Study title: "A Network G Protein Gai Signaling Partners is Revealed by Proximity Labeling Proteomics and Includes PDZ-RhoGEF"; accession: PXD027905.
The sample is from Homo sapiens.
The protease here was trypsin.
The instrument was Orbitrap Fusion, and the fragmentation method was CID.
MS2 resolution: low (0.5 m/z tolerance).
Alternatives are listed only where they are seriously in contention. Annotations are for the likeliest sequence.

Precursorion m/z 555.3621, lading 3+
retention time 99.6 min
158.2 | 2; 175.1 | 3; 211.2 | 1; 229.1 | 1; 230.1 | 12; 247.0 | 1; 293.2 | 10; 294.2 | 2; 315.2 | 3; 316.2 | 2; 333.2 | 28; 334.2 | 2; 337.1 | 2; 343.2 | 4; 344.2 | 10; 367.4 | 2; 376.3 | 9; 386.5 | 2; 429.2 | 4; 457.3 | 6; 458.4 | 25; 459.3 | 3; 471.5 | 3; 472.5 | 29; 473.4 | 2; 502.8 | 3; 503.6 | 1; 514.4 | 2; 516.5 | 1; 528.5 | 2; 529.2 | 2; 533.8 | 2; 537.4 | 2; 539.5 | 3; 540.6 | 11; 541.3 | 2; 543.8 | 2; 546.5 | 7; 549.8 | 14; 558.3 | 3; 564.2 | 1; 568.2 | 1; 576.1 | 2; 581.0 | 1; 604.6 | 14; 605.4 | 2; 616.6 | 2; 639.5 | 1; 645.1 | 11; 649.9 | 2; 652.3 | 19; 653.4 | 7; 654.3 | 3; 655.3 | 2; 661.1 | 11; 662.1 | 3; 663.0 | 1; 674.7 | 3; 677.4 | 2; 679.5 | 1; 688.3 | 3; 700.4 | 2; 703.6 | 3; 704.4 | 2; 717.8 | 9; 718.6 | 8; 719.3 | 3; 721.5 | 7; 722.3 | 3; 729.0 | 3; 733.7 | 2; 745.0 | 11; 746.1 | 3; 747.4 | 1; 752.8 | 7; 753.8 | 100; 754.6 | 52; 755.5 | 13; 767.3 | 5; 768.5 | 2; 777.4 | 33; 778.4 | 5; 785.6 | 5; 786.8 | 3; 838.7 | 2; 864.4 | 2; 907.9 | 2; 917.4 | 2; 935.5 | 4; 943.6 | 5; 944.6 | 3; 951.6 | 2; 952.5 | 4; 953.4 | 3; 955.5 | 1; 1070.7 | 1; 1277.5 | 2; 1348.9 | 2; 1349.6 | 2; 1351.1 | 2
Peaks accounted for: 472.5 is y(4)^2, 652.3 is y(7)-H2O^2 or y(7)-NH3^2, 549.8 is prec-H2O^3, 604.6 is y(6)^2, 661.1 is y(7)^2, 645.1 is b(7)^2, 344.2 is b(1), 376.3 is y(1), 721.5 is b(4), 457.3 is b(2), 943.6 is y(4), 558.3 is b(3), 722.3 is b(4) iso1, 944.6 is y(4) iso1, 367.4 is y(2)^2, 733.7 is y(2)
Putative peptide: (+229.16)-NLTYPLK(+229.16)K(+229.16)
Conf.: 99%
Could also be: none
PTMs: a TMT 6/10/11-plex tag on the N-terminus, a TMT 6/10/11-plex tag on K7 and a TMT 6/10/11-plex tag on K8; Theoretical neutral mass: 1663.0641 Da; Error: +0.2 ppm; Share of listed intensity explained: 23%; Cleavages seen: 6 of 7; Protein: Interferon-induced GTP-binding protein Mx2 (MX2, P20592); Organism: Homo sapiens; Measured neutral mass: 1663.064 Da; Order taken from the database: P5-L6